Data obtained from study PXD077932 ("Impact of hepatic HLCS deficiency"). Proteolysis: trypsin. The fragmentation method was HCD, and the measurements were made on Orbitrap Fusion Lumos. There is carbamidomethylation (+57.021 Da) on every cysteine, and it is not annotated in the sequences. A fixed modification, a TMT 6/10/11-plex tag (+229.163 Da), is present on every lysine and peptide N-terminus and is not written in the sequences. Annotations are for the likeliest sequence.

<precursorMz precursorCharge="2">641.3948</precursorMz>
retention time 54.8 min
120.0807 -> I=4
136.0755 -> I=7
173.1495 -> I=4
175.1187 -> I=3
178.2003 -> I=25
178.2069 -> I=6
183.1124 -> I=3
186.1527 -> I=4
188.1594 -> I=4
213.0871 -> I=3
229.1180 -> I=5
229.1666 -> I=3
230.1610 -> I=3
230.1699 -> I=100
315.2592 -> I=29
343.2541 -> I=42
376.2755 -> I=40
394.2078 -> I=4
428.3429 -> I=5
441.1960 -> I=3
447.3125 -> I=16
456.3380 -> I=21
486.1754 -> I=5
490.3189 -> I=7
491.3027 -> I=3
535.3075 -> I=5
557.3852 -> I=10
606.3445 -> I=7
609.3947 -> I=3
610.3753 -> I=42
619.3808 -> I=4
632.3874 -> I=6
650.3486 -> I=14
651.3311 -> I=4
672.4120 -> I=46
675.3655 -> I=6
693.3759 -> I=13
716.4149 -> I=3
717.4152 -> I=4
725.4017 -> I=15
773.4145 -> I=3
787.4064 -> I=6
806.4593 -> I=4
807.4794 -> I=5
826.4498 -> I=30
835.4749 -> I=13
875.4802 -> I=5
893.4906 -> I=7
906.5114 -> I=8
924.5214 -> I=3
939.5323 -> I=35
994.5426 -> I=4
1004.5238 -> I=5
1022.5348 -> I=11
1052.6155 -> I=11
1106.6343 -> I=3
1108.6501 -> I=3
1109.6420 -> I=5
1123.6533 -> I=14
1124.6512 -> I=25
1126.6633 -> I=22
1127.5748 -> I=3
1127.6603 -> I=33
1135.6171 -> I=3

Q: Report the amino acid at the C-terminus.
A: K, that is, lysine.

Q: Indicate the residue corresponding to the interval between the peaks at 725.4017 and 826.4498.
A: The observed gap, 101.0481, agrees with the residue mass of threonine (T), 101.0477.

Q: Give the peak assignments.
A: 376.2755 -> y1 +K | 447.3125 -> y2 +A | 610.3753 -> y3 +Y | 725.4017 -> y4 +D | 826.4498 -> y5 +T | 939.5323 -> y6 +I | 343.2541 -> b1 +I | 456.3380 -> b2 +I | 557.3852 -> b3 +T | 672.4120 -> b4 +D | 835.4749 -> b5 +Y | 906.5114 -> b6 +A | 315.2592 -> a1 | 428.3429 -> a2 | 807.4794 -> a5 | 632.3874 -> precursor-H2O^2+ | 136.0755 -> immonium Y | 230.1699 -> tag ion

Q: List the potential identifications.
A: IITDYAK
Est. probability: 99%
Close rivals: none found

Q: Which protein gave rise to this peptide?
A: Eukaryotic translation initiation factor 2D (Eif2d, Q61211), residues 401 to 407.

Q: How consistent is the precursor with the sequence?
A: The calculated m/z is 641.3946, so the error is +0.4 ppm.

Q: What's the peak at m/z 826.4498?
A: Assignment for m/z 826.4498: y5, i.e. the last 5 residues (TDYAK), charge 1+.